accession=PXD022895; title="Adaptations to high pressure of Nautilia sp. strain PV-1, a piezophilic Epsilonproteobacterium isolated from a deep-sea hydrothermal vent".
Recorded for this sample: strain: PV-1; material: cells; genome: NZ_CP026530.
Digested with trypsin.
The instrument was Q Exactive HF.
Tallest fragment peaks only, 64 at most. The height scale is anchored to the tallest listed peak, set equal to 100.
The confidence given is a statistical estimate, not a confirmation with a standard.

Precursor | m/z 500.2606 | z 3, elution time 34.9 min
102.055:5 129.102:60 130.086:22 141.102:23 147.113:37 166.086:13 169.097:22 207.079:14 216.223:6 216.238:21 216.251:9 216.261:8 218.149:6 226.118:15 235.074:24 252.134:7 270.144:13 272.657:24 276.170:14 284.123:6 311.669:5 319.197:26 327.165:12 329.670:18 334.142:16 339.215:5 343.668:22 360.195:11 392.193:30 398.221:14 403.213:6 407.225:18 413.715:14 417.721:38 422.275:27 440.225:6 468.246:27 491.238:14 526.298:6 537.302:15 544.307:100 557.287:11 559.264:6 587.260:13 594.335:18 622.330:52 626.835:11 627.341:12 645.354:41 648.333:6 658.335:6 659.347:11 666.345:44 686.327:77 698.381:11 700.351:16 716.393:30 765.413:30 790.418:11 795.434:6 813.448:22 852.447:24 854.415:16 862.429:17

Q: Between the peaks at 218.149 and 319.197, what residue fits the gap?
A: The interval measures 101.048 and matches threonine (T), residue mass 101.048.

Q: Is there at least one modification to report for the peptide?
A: Yes (oxidation on M2).

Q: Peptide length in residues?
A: Number of residues: 14.

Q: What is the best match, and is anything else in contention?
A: VM[Oxidation]RPGEPATPQTAK, 0.99

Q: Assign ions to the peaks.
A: imm E 102.06 | y1-H2O 129.10 | y1-NH3 130.09 | internal PA-CO 141.10 | y1 147.11 | internal PA 169.10 | y2 218.15 | internal PQ 226.12 | b5-H2O++ 270.14 | y5++ 272.66 | internal PGE 284.12 | y3 319.20 | internal TPQ 327.17 | b3-CH4SO 339.22 | b6++ 343.67 | b7++ 392.19 | y8-H2O++ 398.22 | b3 403.21 | y8++ 407.23 | internal RPGE 440.23 | y5-H2O 526.30 | y5 544.31 | b5 557.29 | b6-CH4SO 622.33 | y12++ 626.84 | y6-H2O 627.34 | y6 645.35 | a6 658.34 | b6 686.33 | y7-H2O 698.38 | y13++ 700.35 | y7 716.39 | b8-CH4SO 790.42 | y8-H2O 795.43 | y8 813.45 | b8 854.42
Further peaks fit a co-eluting peptide: M[Oxidation]SVEDFKK, charge 2, m/z 500.24; its peaks: b2 235.07 | b3 334.14 | y3 422.28 | y4 537.30 | y5 666.35 | y6 765.41 | y7 852.45